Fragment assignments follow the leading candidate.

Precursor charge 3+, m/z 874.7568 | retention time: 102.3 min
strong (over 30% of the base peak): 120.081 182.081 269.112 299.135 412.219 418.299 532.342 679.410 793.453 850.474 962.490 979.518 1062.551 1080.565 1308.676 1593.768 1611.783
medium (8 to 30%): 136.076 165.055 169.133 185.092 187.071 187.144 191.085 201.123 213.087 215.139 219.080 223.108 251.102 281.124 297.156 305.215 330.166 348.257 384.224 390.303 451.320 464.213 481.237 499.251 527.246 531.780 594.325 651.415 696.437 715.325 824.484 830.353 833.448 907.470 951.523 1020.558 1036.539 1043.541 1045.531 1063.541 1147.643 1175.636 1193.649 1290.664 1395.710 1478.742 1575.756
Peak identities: 182.081 y1 +Y, 269.112 y2 +S, 418.299 b1 +[+304.2071]-L, 532.342 b2 +N, 679.410 b3 +F, 793.453 b4 +N, 850.474 b5 +G, 979.518 b6 +E, 1080.565 b7 +T, 1193.649 b8 +L, 1308.676 b9 +D, 1395.710 b10 +S, 1611.783 b12 +TD, 251.102 y2-H2O, 833.448 b5-NH3, 962.490 b6-NH3, 1062.551 b7-H2O, 1063.541 b7-NH3, 1175.636 b8-H2O, 1290.664 b9-H2O, 1478.742 b11-H2O, 1593.768 b12-H2O, 390.303 a1, 651.415 a3, 951.523 a6, 185.092 int(PS), 187.071 int(GE), 187.144 int(TL-CO), 191.085 int(MS-CO), 201.123 int(LS), 213.087 int(DP), 215.139 int(TL), 219.080 int(MS), 281.124 int(PSN-H2O), 299.135 int(PSN), 330.166 int(TLD), 412.219 int(PSNL), 499.251 int(PSNLS), 120.081 immonium F, 136.076 immonium Y, 305.215 tag ion
Candidate peptides:
1. [+304.2071]-LNFNGETLDSTDPSNLSLMSY	99%
Formula: C107[13C]7H177N25[15N]2O41S
Calculated monoisotopic mass: 2621.2492 Da
Precursor error: -0.2 ppm
Matched intensity: 83%
Bonds covered: 13 of 20
From protein: NLR family member X1 (Nlrx1, Q5FVQ8)
Protein's organism: Rattus norvegicus
Measured neutral mass: 2621.249 Da
Peptide ends: one end was not made by the enzyme
Stretches of unproven order: T11-D12, P13-M19

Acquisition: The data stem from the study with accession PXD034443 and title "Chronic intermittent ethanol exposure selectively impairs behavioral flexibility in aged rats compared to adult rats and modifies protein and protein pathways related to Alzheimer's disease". The material is from Rattus norvegicus. The sample: material: hippocampus; time: aged (70 weeks old at start); tmt mix: ethanol gavage and water gavage rats; fraction: 23. Digestion of the proteins employed trypsin. Spectrometer: Q Exactive HF.